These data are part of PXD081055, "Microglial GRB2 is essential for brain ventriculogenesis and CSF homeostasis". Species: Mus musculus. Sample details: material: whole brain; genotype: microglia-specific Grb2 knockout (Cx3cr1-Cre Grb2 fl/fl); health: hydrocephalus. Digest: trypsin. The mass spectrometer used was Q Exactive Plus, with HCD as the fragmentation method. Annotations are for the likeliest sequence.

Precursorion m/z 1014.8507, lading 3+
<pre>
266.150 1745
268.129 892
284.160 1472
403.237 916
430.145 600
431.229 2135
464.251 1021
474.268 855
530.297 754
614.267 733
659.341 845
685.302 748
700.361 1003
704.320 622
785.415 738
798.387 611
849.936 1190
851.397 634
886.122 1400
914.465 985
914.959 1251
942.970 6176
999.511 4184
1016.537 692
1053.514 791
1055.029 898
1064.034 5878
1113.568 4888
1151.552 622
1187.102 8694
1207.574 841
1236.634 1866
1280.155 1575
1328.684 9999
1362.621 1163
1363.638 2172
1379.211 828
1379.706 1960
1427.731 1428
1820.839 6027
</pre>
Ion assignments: 403.237 y3 +VER | 474.268 y4 +A | 700.361 y6 +PE | 464.251 y8++ +AR | 785.415 y14++ | 849.936 y15++ +E | 914.465 y16++ +E | 942.970 y17++ +G | 999.511 y18++ +L | 1064.034 y19++ +E | 1113.568 y20++ +V | 1187.102 y21++ +F | 1236.634 y22++ +V | 1280.155 y23++ +S | 1328.684 y24++ +P | 1379.211 y25++ +T | 1427.731 y26++ +P | 1055.029 y19-H2O++ | 268.129 b3-H2O | 266.150 internal-PSV-H2O | 284.160 internal-PSV | 431.229 internal-PSVF | 530.297 internal-PSVFV | 659.341 internal-PSVFVE | 914.959 y16++ isotope | 1379.706 y25++ isotope
Best candidate: TSPTPSVFVELGEEELEAVTARPEAVER
Estimated probability: 99%
Modifications: none; Molecular formula: C132H212N34O48; Calculated monoisotopic mass: 3041.5193 Da; Error: +3.6 ppm; Cleavages seen: 17 of 27; From protein: Bcl-2-like protein 13 (Bcl2l13, P59017); Residues: 342-369; Organism: Mus musculus